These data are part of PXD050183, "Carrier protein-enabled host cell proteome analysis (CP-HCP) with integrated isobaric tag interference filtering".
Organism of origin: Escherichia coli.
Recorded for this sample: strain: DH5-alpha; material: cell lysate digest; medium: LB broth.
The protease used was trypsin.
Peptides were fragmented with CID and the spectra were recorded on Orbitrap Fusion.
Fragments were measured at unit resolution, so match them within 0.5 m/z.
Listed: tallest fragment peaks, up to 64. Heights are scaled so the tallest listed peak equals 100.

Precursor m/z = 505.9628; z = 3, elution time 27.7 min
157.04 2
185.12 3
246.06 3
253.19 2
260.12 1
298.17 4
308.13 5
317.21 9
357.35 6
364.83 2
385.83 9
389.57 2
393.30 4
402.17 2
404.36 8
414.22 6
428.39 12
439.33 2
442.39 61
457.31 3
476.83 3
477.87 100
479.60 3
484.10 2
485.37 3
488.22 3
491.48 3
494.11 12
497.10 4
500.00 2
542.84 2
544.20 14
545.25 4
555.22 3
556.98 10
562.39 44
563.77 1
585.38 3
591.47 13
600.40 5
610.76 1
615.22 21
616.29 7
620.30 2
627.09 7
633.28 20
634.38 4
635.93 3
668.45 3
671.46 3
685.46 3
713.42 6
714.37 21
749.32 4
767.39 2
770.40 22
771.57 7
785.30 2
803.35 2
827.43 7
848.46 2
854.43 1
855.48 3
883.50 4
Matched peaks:
477.87,b7(2+)
442.39,b6(2+)
562.39,y6
770.40,b5
615.22,y7-H2O
633.28,y7
544.20,y6-H2O
591.47,b10-H2O(2+)
556.98,b9(2+)
317.21,y3
385.83,b5(2+)
404.36,y4
771.57,b5 iso1
616.29,y7-H2O iso1
713.42,b4
600.40,b10(2+)
634.38,y7 iso1
883.50,b6
545.25,y6-H2O iso1
635.93,b11(2+)
671.46,b12(2+)
488.22,y5-NH3
246.06,y2
585.38,b3
Rank 1: (tmt)-IELQGIAGTSAAR
Estimated probability: 99%
Modifications: a TMT 6/10/11-plex tag on the N-terminus
Elemental formula: C62[13C]4H115N18[15N]O21
Mass error: +3.0 ppm
Cleavages seen: 9 of 12
Residues whose order the peaks leave open: I1-L3, G8-T9